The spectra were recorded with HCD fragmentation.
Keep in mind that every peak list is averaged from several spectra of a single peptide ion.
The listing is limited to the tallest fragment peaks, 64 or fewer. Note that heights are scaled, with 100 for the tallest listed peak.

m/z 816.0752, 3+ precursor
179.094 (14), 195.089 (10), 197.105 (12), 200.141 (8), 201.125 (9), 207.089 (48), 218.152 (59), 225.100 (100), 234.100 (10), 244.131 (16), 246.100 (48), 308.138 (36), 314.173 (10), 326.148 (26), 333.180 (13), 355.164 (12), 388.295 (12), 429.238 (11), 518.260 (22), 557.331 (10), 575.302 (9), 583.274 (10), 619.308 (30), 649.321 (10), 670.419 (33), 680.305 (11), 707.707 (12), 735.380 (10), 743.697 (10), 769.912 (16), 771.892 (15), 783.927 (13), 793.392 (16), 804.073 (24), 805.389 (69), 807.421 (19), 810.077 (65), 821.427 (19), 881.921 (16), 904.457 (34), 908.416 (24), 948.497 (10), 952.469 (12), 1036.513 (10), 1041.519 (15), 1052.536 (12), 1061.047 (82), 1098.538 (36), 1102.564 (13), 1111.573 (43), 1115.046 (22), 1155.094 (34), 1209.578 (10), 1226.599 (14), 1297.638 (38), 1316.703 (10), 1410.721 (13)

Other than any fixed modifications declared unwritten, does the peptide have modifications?
No reportable modification.

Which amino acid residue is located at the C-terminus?
Lysine, i.e. K.

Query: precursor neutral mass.
Take the m/z, subtract 1.00728, multiply what remains by 3, and you get 2445.204 Da.

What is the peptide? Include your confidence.
- HSTPEQIDKIAQGHVWTGQDAK	99%

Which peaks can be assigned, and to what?
| m/z | ion |
|---|---|
| 195.089 | int. GH |
| 197.105 | a2 |
| 200.141 | y2-H2O |
| 201.125 | y2-NH3 |
| 207.089 | b2-H2O |
| 218.152 | y2 |
| 225.100 | b2 |
| 244.131 | int. DK |
| 308.138 | b3-H2O |
| 326.148 | b3 |
| 333.180 | y3 |
| 355.164 | int. PEQ |
| 518.260 | y5 |
| 575.302 | b10++ |
| 583.274 | int. PEQID |
| 619.308 | y6 |
| 649.321 | y12++ |
| 680.305 | b6 |
| 707.707 | y19+++ |
| 769.912 | y14++ |
| 771.892 | b14++ |
| 793.392 | b7 |
| 805.389 | y7 |
| 810.077 | precursor-H2O+++ |
| 821.427 | b15++ |
| 904.457 | y8 |
| 908.416 | b8 |
| 1036.513 | b9 |
| 1041.519 | y9 |
| 1052.536 | y19-NH3++ |
| 1061.047 | y19++ |
| 1098.538 | y10 |
| 1102.564 | y20-H2O++ |
| 1111.573 | y20++ |
| 1115.046 | b20++ |
| 1155.094 | y21++ |
| 1209.578 | y11-NH3 |
| 1226.599 | y11 |
| 1297.638 | y12 |
| 1410.721 | y13 |